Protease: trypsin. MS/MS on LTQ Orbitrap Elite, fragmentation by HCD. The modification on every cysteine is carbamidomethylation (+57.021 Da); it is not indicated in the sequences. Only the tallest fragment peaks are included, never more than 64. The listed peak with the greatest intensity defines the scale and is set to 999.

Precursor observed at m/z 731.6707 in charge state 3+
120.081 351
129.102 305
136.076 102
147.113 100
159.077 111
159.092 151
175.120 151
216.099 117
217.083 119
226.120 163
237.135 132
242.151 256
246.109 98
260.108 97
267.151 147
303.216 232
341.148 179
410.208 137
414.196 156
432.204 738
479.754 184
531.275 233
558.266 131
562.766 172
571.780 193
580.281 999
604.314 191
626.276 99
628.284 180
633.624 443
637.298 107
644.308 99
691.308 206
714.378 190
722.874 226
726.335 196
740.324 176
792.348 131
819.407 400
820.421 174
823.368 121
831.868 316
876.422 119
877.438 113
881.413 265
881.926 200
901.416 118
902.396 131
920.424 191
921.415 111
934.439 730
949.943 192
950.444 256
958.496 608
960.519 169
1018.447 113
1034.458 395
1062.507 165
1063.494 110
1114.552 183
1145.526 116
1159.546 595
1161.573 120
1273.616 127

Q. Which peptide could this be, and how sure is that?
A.
* FFHVCTQNPQDSQWDRK (99%)

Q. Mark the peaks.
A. 120.081 [Imm-F], 129.102 [y1-H2O], 147.113 [y1], 159.092 [Imm-W], 216.099 [SQ internal], 226.120 [PQ internal], 237.135 [HV internal], 260.108 [VC internal], 267.151 [a2], 303.216 [y2], 341.148 [PQD internal], 410.208 [y6++], 414.196 [b3-H2O], 432.204 [b3], 531.275 [b4], 580.281 [y9++], 604.314 [y4], 628.284 [y10-H2O++], 633.624 [y15+++], 637.298 [y10++], 691.308 [b5], 714.378 [y5-H2O], 792.348 [b6], 819.407 [y6], 823.368 [y13-NH3++], 831.868 [y13++], 881.413 [y14++], 902.396 [b7-H2O], 920.424 [b7], 934.439 [y7], 949.943 [y15++], 950.444 [y15++ isotope], 1034.458 [b8], 1062.507 [y8], 1159.546 [y9], 1273.616 [y10]